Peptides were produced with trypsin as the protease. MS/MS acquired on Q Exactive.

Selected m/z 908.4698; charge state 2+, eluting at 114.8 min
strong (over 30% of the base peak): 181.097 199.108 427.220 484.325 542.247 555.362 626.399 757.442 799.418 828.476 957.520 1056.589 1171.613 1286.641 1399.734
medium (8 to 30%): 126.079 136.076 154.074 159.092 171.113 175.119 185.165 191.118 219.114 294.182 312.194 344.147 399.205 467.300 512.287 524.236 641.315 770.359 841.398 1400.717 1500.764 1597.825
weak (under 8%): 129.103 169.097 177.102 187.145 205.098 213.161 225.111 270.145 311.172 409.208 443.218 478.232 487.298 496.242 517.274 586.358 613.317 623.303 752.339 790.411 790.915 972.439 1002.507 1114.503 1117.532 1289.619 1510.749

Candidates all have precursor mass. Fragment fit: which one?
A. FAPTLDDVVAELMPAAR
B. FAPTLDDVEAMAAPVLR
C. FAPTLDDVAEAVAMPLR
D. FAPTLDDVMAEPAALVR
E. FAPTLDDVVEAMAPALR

The answer is B. The b and y ions that match come to 10 for A, 15 for B, 11 for C, 11 for D and 11 for E.

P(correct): 0.99
Ions assigned:
AP internal: 169.10
PT-CO internal: 171.11
y1: 175.12
PT-H2O internal: 181.10
a2: 191.12
PT internal: 199.11
b2: 219.11
APT internal: 270.15
PTL-H2O internal: 294.18
PTL internal: 312.19
LDD internal: 344.15
b4-H2O: 399.21
PTLD internal: 427.22
LDDV internal: 443.22
y4-NH3: 467.30
y4: 484.33
b5-H2O: 512.29
PTLDD internal: 542.25
y5: 555.36
y6: 626.40
PTLDDV internal: 641.32
y7: 757.44
y15-H2O^2: 790.41
y15-H2O^2 isotope: 790.92
y15^2: 799.42
y8: 828.48
y9: 957.52
y10: 1056.59
y11: 1171.61
y12: 1286.64
y13: 1399.73
y14: 1500.76
y15: 1597.83
Likely co-fragmented peptide: LVWETADAIWDGLGDR, charge 2, m/z 908.95; its peaks: b2 213.16, y5 517.27, y9 1002.51, y10 1117.53, y12 1289.62